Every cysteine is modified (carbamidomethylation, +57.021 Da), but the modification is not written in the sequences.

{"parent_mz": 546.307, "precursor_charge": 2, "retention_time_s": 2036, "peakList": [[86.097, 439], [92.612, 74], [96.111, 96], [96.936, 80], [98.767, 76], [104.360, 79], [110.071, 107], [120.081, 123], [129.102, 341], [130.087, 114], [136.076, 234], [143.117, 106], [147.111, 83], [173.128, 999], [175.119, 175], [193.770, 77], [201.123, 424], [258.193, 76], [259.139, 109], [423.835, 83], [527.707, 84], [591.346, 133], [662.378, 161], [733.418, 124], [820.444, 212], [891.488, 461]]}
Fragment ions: y(1) at 175.119 | y(5) at 591.346 | y(6) at 662.378 | y(7) at 733.418 | y(8) at 820.444 | y(9) at 891.488 | b(2) at 201.123 | y(2)-NH3 at 259.139 | a(2) at 173.128 | imm(L/I) at 86.097
Possible peptides:
  SIASAATTLTR (confident)
PTMs: none; From protein: Phytanoyl-CoA dioxygenase family protein (ASPBRDRAFT_48384, A0A1L9U5C8); Residues: 32-42; Observed mass: 1090.599 Da

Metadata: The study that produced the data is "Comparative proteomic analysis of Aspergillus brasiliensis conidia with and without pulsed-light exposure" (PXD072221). The sample was prepared from Aspergillus brasiliensis CBS 101740. Experimental condition: strain: CBS 101740; material: conidia; treatment: untreated control; dose: 0 J/cm2. Proteins were subjected to digestion with trypsin. Analysis was carried out on Q Exactive HF.